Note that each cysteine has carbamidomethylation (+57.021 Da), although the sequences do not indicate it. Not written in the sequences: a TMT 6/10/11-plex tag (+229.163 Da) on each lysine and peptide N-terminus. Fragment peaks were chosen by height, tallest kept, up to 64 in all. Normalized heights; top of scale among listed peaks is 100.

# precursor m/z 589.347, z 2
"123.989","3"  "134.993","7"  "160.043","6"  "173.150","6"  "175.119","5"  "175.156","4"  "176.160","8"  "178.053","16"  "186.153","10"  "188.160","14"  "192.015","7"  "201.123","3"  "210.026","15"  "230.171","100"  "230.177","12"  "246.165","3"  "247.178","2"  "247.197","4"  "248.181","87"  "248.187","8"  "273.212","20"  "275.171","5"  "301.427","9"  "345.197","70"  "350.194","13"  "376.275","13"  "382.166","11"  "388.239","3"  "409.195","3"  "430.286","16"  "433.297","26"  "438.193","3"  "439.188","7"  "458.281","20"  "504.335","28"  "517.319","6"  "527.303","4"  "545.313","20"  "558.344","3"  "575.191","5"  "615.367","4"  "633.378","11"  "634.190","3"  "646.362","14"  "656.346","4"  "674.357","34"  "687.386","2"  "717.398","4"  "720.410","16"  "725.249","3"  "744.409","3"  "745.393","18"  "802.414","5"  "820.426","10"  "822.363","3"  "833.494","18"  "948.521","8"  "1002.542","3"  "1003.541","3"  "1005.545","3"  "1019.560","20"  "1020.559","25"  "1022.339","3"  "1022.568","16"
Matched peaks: 376.275 y1+ +K | 433.297 y2+ +G | 504.335 y3+ +A | 633.378 y4+ +E | 720.410 y5+ +S | 833.494 y6+ +L | 345.197 b1+ +D | 458.281 b2+ +L | 545.313 b3+ +S | 674.357 b4+ +E | 745.393 b5+ +A | 802.414 b6+ +G | 615.367 y4-H2O+ | 527.303 b3-H2O+ | 656.346 b4-H2O+ | 430.286 a2+ | 517.319 a3+ | 646.362 a4+ | 717.398 a5+ | 230.171 whole tag
Proposed peptide: DLSEAGK (99%)
Theoretical neutral mass: 1176.6756 Da
Share of listed intensity explained: 52%
Cleavages seen: 6 of 6
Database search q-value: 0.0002
Taxon: Mus musculus
Neutral mass: 1176.679 Da
Residues whose order the peaks leave open: none

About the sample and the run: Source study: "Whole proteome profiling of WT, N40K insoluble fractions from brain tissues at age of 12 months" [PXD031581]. The sample material stems from Mus musculus. Conditions of this sample: run type: fraction series; material: hippocampus; time: 12 months of age; extract: RIPA-insoluble fraction (8 M urea, 2% SDS); tmt mix: wild type and N40K transgenic; fraction: 35. The proteins were cleaved with trypsin. Measured on Q Exactive HF (HCD).